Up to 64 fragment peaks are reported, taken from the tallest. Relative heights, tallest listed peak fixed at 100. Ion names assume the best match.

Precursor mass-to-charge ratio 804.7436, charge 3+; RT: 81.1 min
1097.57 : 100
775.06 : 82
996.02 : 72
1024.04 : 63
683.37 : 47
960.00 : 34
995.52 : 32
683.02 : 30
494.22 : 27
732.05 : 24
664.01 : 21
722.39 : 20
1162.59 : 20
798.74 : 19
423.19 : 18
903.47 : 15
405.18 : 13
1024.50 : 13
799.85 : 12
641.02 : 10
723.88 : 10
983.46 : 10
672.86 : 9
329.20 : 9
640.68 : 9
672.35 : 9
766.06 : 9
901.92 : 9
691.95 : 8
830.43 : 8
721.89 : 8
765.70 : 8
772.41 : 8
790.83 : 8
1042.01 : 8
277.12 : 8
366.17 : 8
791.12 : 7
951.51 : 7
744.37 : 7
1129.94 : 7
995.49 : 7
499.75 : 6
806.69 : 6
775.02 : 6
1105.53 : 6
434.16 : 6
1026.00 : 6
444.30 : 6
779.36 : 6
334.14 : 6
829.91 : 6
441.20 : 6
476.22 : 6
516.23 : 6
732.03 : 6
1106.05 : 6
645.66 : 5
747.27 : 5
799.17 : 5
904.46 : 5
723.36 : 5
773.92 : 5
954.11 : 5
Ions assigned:
mz,ion
334.14,internal GFE
366.17,y(3)
405.18,y(4)-H2O
423.19,y(4)
441.20,b(4)-H2O
476.22,y(5)-H2O
494.22,y(5)
672.35,b(12)²⁺
672.86,b(12)²⁺ isotope
721.89,b(13)²⁺
772.41,b(14)²⁺
798.74,precursor-H2O³⁺
829.91,b(15)²⁺
903.47,b(16)²⁺
951.51,b(17)-NH3²⁺
960.00,b(17)²⁺
995.52,b(18)²⁺
996.02,b(18)²⁺ isotope
1024.04,b(19)²⁺
1042.01,y(19)²⁺
1097.57,b(20)²⁺
Peptide matches:
  ISEESDAKLKEIVTN[Deamidated]FLAGFEA: 85%
Modified residues: deamidation on N15; Formula: C108H170N24O38; Error: -0.8 ppm; Explained intensity: 48%; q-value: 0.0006; Protein: ATP synthase F(1) complex subunit alpha, mitochondrial (ATP5F1A, P19483); Location: 532-553; Stretches of unproven order: I1-E3, E4-I12, E21-A22

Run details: The sample comes from Bos taurus. Recorded for this sample: material: feces; setting: rewilded free-ranging herd, forest and coastal foraging; extract: microbial cell protein, in-gel tryptic digest. Proteolysis: trypsin. The instrument was timsTOF Pro.